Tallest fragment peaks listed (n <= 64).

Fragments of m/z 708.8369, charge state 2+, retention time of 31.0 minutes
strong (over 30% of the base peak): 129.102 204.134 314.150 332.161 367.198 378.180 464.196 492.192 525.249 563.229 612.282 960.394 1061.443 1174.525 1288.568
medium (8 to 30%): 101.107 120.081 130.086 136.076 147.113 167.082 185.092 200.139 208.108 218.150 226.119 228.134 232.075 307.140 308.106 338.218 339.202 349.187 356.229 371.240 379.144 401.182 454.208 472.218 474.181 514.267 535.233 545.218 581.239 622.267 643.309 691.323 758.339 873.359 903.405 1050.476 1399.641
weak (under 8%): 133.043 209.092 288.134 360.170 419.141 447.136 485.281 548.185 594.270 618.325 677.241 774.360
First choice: KNLTSDDEFYGK
Est. probability: 99%
Not ruled out: none close
Modifications: none | Formula: C62H93N15O23 | Theoretical neutral mass: 1415.6569 Da | Mass error: +1.7 ppm | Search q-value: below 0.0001 | Protein match: Outer membrane protein (FUT82_11225, A0A0B7GUJ8) | Position in protein: 114-125 | Residues whose order the peaks leave open: none
Fragment ions: 101.107 [a1], 120.081 [imm(F)], 129.102 [y1-H2O], 130.086 [y1-NH3], 136.076 [imm(Y)], 147.113 [y1], 204.134 [y2], 226.119 [b2-NH3], 338.218 [b3-H2O], 339.202 [b3-NH3], 349.187 [y3-H2O], 356.229 [b3], 367.198 [y3], 419.141 [internal TSDD], 447.136 [internal SDDE], 514.267 [y4], 643.309 [y5], 758.339 [y6], 774.360 [b7], 873.359 [y7], 903.405 [b8], 960.394 [y8], 1050.476 [b9], 1061.443 [y9], 1174.525 [y10], 1288.568 [y11]

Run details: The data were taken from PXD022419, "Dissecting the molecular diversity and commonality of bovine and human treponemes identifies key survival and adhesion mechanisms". The sample: organism: Treponema phagedenis; material: cell pellet. The protease used was trypsin. Which instrument? Q Exactive.